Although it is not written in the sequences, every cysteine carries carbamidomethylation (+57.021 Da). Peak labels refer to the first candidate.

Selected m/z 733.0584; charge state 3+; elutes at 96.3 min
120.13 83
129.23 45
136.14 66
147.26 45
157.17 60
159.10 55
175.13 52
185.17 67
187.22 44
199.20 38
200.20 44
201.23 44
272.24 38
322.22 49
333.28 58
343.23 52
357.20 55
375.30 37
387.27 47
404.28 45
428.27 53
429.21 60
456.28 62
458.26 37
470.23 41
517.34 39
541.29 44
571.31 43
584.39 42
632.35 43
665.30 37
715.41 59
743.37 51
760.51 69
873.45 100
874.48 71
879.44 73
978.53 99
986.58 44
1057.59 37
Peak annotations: 147.26 [y1] | 157.17 [a2] | 159.10 [imm(W)] | 185.17 [b2] | 272.24 [b3] | 333.28 [y2] | 343.23 [b4] | 404.28 [y3] | 456.28 [b5] | 517.34 [y4] | 584.39 [b6] | 632.35 [y5] | 760.51 [y6] | 873.45 [y7] | 874.48 [y7 13C] | 986.58 [y8] | 1057.59 [y9]
Interpretation: ALSALQQGGDAQAILQDLAWK, high, 99%
Modified residues: none
Elemental formula: C97H157N27O31
Calculated monoisotopic mass: 2196.1539 Da
Backbone bonds with an ion: 14 of 20
Observed mass: 2196.153 Da
Order taken from the database: A1-L2, Q7-Q12

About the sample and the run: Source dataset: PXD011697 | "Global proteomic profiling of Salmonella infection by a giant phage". Organism of origin: Salmonella phage SPN3US. Sample conditions: material: cells; medium: M9CA medium with glucose. Protease: trypsin. MS instrument: Orbitrap Fusion Lumos. Fragments were measured at unit resolution, so match them within 0.5 m/z.